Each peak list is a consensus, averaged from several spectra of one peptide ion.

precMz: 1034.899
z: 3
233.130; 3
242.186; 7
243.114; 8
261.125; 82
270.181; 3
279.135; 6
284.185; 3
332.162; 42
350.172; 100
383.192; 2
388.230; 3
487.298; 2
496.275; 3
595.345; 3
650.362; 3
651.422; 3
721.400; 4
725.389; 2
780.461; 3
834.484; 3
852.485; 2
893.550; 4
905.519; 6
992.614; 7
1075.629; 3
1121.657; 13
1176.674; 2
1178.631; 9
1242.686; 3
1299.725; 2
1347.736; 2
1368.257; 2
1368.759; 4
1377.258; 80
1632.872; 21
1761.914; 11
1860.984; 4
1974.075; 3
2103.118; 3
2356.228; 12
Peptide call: GVLKPGVELVEPTSGN[Deamidated]TGIALAYVAAARGYK, toss-up
Peaks accounted for: 242.19 -> a3 | 270.18 -> b3 | 350.17 -> y3-17 | 383.19 -> PGVE internal | 496.28 -> PGVEL internal | 595.35 -> PGVELV internal | 651.42 -> b7 | 780.46 -> b8 | 893.55 -> b9 | 992.61 -> b10 | 1121.66 -> b11 | 1368.76 -> b28^2+

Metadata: The specimen is from Escherichia coli. Ions fragmented via HCD.